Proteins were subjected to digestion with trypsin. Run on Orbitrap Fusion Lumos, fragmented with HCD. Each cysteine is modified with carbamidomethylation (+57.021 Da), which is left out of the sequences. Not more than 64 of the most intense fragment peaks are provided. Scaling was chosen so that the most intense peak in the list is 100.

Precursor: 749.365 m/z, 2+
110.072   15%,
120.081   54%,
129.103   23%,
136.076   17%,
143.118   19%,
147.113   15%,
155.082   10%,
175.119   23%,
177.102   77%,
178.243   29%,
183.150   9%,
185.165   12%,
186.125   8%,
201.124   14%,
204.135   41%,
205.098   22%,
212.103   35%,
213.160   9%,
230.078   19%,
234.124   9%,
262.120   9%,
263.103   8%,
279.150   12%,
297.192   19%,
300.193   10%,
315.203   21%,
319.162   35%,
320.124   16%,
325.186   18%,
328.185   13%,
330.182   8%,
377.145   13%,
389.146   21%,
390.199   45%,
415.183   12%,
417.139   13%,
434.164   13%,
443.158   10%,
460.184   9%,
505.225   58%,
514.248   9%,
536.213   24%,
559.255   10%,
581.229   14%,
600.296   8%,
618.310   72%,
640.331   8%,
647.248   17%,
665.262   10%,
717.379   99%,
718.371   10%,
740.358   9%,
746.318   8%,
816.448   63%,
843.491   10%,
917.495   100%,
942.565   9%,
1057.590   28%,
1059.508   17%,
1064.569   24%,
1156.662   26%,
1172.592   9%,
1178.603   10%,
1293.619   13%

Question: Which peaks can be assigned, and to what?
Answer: y1 +K 147.113, y2 +G 204.135, y3 +D 319.162, y4 +A 390.199, y5 +D 505.225, y6 +L 618.310, y7 +V 717.379, y8 +V 816.448, y9 +T 917.495, y10 +F 1064.569, y11 +N 1178.603, b2 +GF 205.098, b3 +D 320.124, b4 +N 434.164, b5 +F 581.229, y1-H2O 129.103, y2-H2O 186.125, y6-H2O 600.296, b4-NH3 417.139, b6-NH3 665.262, a2 177.102, precursor-H2O^2 740.358, internal VL-CO 185.165, internal TV 201.124, internal VL 213.160, internal DN 230.078, internal NF-CO 234.124, internal NF 262.120, internal FD 263.103, internal TVV 300.193, internal VLD 328.185, internal FDN 377.145, internal LDAD 415.183, immonium F 120.081

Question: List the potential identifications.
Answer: GFDNFTVVLDADGK (confident, 99%)
Probable second peptide in the scan: ATGIVDVENLAAVVK [z=2] - y8 843.491, y9 942.565, y10 1057.590, y11 1156.662